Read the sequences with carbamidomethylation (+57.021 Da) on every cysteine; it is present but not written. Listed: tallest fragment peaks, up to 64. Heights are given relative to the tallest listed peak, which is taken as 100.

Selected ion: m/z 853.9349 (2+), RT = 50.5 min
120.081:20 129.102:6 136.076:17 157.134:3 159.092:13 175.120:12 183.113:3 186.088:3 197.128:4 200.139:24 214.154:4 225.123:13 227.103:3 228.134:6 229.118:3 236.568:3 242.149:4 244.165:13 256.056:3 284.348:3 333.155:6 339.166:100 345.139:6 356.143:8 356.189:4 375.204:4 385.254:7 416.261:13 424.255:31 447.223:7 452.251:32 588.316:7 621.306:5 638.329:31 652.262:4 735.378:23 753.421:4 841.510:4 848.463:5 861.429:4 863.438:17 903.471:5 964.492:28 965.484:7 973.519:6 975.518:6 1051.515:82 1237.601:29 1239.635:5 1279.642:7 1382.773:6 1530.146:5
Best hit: QLNLWSTQFGDAGLR isolated at M+1
Estimated probability: 0.90
Modified residues: none
Formula: C76H116N22O23
Calculated mass: 1704.8584 Da
Share of listed intensity explained: 70%
Backbone bonds with an ion: 10 of 14
Source protein: C-Maf-inducing protein (CMIP, Q8IY22)
Organism: Homo sapiens
Residues the ladder does not order: Q1-L2, G10-D11, A12-L14
Explained peaks:
y1 175.120
y4 416.261
y6 588.316
y7 735.378
y8 863.438
y9 964.492
y10 1051.515
y11 1237.601
b2 242.149
b3 356.189
b2-NH3 225.123
b3-NH3 339.166
b4-NH3 452.251
b5-NH3 638.329
a2 214.154
internal-LN-CO 200.139
internal-LN 228.134
internal-QFG 333.155
imm. F 120.081
imm. W 159.092

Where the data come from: Biological source: Homo sapiens. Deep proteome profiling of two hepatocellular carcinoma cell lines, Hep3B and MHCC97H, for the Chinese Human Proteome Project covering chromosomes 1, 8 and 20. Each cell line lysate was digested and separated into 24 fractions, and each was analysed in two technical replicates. Sample details: run type: fraction series; strain: MHCC97H; material: cells; health: hepatocellular carcinoma; method: Q Exactive, data-dependent LC-MS/MS; fraction: fraction 16. Spectra were acquired by HCD fragmentation.